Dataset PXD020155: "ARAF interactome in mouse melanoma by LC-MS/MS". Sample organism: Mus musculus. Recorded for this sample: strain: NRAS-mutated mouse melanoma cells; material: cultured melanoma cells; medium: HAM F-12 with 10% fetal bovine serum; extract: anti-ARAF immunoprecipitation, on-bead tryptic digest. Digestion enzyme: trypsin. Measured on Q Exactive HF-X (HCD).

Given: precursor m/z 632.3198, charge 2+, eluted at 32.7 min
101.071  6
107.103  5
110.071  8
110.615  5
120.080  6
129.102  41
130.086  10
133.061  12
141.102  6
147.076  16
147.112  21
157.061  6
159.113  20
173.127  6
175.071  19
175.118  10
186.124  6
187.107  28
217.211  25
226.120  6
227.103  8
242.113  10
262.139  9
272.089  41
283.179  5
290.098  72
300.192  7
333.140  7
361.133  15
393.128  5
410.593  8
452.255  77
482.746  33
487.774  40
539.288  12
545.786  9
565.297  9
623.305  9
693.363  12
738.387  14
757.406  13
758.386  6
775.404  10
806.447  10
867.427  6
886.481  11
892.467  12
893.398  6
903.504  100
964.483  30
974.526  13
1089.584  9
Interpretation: SSDAPLQRFDK (99%)
PTMs: none | Formula: C54H86N16O19 | Theoretical neutral mass: 1262.6255 Da | Mass error: -0.4 ppm | Cleavages seen: 7 of 10 | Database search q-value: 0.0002 | Measured neutral mass: 1262.625 Da
What each peak is: 903.504 = y7; 452.255 = y7^2; 290.098 = b3; 272.089 = b3-H2O; 129.102 = y1-H2O; 487.774 = y8^2; 147.112 = y1; 175.071 = b2; 147.076 = a2; 361.133 = b4; 693.363 = y5; 886.481 = y7-NH3; 130.086 = y1-NH3; 806.447 = y6; 262.139 = y2; 333.140 = a4; 120.080 = imm(F); 157.061 = b2-H2O; 101.071 = imm(Q)